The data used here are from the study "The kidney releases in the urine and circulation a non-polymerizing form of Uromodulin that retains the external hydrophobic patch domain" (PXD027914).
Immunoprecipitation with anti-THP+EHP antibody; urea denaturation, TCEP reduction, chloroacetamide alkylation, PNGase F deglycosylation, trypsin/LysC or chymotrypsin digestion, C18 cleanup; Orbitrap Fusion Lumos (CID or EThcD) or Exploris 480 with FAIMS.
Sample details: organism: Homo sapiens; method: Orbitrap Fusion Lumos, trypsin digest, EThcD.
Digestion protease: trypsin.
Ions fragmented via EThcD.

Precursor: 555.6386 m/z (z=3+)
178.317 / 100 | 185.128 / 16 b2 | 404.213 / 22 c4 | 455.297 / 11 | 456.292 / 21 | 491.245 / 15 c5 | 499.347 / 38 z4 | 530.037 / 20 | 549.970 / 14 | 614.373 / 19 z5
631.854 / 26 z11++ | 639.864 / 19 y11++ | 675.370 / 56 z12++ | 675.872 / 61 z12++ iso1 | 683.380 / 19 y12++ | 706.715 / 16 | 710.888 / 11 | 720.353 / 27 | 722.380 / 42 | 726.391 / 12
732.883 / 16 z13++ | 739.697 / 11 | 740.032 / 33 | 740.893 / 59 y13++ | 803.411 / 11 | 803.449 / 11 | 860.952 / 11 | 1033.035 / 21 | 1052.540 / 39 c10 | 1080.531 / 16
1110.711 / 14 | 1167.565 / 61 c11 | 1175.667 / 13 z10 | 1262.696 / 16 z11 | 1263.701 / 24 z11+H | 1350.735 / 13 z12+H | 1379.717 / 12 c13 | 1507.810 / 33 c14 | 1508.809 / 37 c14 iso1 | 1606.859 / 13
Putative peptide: LADSSFPGFIDLVKR - 0.50; alternatively LADSSFPGFLDLVKR - 0.50
Mass alone cannot separate the I and L versions.